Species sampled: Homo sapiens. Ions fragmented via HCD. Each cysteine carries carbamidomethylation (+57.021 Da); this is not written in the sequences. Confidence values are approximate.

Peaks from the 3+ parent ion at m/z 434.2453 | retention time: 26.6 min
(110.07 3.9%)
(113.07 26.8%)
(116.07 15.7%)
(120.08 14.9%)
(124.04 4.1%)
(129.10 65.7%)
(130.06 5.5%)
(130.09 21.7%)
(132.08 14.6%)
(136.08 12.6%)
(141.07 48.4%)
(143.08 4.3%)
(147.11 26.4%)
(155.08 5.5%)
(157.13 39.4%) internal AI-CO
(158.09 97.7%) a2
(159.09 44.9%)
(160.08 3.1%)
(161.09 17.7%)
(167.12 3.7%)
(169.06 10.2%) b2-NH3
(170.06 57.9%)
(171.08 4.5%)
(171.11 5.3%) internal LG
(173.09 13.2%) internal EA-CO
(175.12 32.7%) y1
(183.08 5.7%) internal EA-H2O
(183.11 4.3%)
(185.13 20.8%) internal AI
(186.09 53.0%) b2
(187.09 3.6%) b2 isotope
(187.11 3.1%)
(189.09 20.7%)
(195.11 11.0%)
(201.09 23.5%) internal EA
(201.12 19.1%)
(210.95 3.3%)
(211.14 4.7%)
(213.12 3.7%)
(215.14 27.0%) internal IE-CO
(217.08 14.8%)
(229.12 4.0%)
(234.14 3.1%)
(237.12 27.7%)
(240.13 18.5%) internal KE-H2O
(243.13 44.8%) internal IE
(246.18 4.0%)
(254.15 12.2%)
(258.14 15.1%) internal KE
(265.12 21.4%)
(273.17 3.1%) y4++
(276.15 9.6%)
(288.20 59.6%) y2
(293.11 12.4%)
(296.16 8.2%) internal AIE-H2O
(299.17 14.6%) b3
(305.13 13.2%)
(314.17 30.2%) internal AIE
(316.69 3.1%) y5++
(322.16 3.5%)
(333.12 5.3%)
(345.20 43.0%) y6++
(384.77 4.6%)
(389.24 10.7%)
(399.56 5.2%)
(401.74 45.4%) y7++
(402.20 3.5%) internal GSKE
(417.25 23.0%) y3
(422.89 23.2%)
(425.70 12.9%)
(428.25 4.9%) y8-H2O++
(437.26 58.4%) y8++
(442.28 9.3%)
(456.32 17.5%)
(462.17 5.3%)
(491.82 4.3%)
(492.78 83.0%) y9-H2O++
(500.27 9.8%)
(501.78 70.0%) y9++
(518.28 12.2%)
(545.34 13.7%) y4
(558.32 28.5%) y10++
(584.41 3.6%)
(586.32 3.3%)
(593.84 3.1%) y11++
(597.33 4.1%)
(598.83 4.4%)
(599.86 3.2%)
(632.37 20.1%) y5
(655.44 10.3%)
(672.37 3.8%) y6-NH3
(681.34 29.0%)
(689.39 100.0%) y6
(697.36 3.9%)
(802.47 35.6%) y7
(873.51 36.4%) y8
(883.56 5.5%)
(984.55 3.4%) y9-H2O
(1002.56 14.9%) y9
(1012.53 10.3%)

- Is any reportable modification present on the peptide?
  No, there is none to report.

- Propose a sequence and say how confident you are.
  NAIEALGSKEIR
Reliability: 99%